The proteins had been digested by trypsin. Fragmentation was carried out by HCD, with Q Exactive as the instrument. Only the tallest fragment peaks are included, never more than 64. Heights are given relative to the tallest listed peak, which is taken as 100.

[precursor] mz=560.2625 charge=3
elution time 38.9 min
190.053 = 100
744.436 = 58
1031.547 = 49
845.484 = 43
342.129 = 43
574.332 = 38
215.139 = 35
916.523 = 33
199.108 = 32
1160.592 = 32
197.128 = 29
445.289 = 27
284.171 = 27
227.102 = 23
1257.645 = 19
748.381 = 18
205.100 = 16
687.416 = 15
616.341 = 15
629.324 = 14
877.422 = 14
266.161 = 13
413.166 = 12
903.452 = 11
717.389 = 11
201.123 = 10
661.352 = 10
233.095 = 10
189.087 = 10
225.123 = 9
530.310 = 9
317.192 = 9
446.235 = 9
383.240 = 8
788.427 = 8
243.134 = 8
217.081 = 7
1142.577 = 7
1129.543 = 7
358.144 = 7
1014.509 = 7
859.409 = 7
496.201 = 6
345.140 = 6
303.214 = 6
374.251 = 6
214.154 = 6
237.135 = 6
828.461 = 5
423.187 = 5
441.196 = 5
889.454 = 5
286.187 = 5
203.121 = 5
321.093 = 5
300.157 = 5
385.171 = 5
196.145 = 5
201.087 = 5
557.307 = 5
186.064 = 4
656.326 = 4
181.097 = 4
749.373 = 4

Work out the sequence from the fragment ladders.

At charge 3+, a precursor m/z of 560.2625 gives a neutral mass of 1677.766 Da.

y ions: C-terminus first, starting mass water plus a proton (19.018):
y2 303.214: +284.196 = a gap, perhaps K + R
y3 374.251: +71.037 = A
y4 445.289: +71.038 = A
y5 574.332: +129.043 = E
y6 687.416: +113.084 = L/I
y7 744.436: +57.020 = G
y8 845.484: +101.048 = T
y9 916.523: +71.039 = A
y10 1031.547: +115.024 = D
y11 1160.592: +129.045 = E
y12 1257.645: +97.053 = P
From the last y ion to the intact peptide (MH+): 421.13 = a gap of unknown composition

For the b series, read from the N-terminus and start from a proton (1.007):
b1 190.053: +189.046 = M(+15.99) with the terminal +42.01
b2 321.093: +131.040 = M

b 321.093 plus y 1257.645 differs from the neutral mass plus two protons by 101.04 = T

Putting the steps together: [Acetyl]-M[Oxidation]MTPEDATGLEAA{284.196}. This is not a full sequence. L = Leu or Ile.

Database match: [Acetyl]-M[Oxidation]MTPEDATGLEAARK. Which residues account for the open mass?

284.196 Da is RK, whose residues add up to 284.196.
Calculated mass 1677.770 Da; observed 1677.766 Da.

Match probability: 0.90
Competing matches: [Acetyl]-MM[Oxidation]TPEDATGLEAARK (0.10)
Marked peaks under the best match: 303.214 is y2; 374.251 is y3; 445.289 is y4; 574.332 is y5; 687.416 is y6; 744.436 is y7; 845.484 is y8; 916.523 is y9; 1031.547 is y10; 1160.592 is y11; 1257.645 is y12; 629.324 is y12 2+; 190.053 is b1; 321.093 is b2; 286.187 is y2-NH3; 557.307 is y5-NH3; 828.461 is y8-NH3; 1142.577 is y11-H2O; 358.144 is b3-CH4SO; 181.097 is int. TP-H2O; 199.108 is int. TP; 201.087 is int. EA; 205.100 is int. MT-CO; 215.139 is int. LE-CO; 225.123 is int. LE-H2O; 227.102 is int. PE; 233.095 is int. MT; 243.134 is int. LE; 300.157 is int. GLE; 342.129 is int. PED; 345.140 is int. DATG; 413.166 is int. PEDA